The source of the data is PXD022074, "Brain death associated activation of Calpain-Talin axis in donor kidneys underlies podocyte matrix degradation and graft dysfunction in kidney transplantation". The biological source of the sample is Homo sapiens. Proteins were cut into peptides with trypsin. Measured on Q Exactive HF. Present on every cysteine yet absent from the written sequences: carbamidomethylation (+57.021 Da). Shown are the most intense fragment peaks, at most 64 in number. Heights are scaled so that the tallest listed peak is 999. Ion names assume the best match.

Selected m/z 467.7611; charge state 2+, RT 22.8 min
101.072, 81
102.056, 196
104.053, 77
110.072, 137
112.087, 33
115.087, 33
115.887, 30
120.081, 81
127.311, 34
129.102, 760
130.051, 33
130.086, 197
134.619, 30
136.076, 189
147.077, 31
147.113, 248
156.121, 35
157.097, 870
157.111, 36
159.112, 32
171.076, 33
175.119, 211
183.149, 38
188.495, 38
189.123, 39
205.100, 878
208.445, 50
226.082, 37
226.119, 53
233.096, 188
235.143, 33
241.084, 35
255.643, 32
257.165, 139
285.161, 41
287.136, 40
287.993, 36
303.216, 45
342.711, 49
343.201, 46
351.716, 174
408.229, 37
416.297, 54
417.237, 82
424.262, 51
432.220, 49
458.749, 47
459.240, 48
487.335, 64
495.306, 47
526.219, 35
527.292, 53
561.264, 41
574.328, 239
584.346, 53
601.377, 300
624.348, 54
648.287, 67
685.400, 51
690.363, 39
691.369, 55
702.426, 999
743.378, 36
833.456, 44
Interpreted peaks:
mz,ion
147.113,y(1) +K
303.216,y(2) +R
416.297,y(3) +L
487.335,y(4) +A
601.377,y(5) +N
702.426,y(6) +T
351.716,y(6) 2+
417.237,y(7) 2+ +M
233.096,b(2) +TM
129.102,y(1)-H2O
130.086,y(1)-NH3
584.346,y(5)-NH3
685.400,y(6)-NH3
342.711,y(6)-H2O 2+
343.201,y(6)-NH3 2+
408.229,y(7)-H2O 2+
205.100,a(2)
458.749,precursor-H2O 2+
287.136,int TNA
104.053,imm. M
112.087,imm. R-NH3
Call: TMTNALRK
Reliability: firm, 99%
Could also be: none in contention
Formula: C38H71N13O12S
Monoisotopic mass: 933.5066 Da
Matched intensity: 56%
Cleavages seen: 7 of 7
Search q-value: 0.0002
Source protein: 26S proteasome non-ATPase regulatory subunit 3 (PSMD3, O43242)
Protein's organism: Homo sapiens
Measured neutral mass: 933.508 Da
Order not shown by the fragments: none